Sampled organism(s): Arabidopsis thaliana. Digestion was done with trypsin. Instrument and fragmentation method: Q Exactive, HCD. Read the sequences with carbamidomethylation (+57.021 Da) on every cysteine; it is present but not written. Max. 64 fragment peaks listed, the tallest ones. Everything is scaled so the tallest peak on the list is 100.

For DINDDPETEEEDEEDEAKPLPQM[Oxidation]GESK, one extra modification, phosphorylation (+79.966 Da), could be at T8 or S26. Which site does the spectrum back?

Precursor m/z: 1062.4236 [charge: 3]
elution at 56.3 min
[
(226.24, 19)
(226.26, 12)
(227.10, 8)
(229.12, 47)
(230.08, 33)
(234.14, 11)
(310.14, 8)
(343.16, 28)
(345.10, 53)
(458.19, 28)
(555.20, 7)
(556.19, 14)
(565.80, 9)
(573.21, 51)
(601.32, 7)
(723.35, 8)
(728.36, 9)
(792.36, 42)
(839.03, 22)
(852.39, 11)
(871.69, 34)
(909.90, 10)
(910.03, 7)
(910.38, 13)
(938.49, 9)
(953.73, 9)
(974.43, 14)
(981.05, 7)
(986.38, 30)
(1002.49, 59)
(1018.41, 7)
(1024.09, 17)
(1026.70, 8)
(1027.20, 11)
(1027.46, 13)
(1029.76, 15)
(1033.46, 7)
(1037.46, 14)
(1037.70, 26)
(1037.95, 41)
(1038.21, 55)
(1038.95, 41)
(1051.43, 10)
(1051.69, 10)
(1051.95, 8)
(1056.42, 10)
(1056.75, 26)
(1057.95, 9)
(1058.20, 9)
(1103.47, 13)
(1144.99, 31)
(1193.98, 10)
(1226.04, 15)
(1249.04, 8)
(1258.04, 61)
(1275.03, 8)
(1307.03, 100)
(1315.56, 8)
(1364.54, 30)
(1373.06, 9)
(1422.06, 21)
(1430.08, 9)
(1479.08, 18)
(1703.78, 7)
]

y7 at 792.36, y9 at 1002.49 and y18(2+) at 1038.95 can be matched with the modification on T8, but not with it on S26. The modification is on T8: DINDDPET[Phospho]EEEDEEDEAKPLPQM[Oxidation]GESK.

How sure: 0.99
Explained peaks: 234.14 y2, 792.36 y7, 1002.49 y9, 565.80 y10(2+), 601.32 y11(2+), 723.35 y13(2+), 1703.78 y15, 852.39 y15(2+), 909.90 y16(2+), 974.43 y17(2+), 1038.95 y18(2+), 1103.47 y19(2+), 1193.98 y20(2+), 1307.03 y22(2+), 1364.54 y23(2+), 1422.06 y24(2+), 1479.08 y25(2+), 986.38 y25(3+), 229.12 b2, 343.16 b3, 458.19 b4, 573.21 b5, 728.36 y7-64, 938.49 y9-64, 1144.99 y20-98(2+), 1258.04 y22-98(2+), 1275.03 y22-64(2+), 1315.56 y23-98(2+), 1373.06 y24-98(2+), 1430.08 y25-98(2+), 555.20 b5-18, 556.19 b5-17, 1029.76 parent-98(3+), 1056.42 parent-18(3+), 1056.75 parent-17(3+), 227.10 int PE, 230.08 int ND, 345.10 int NDD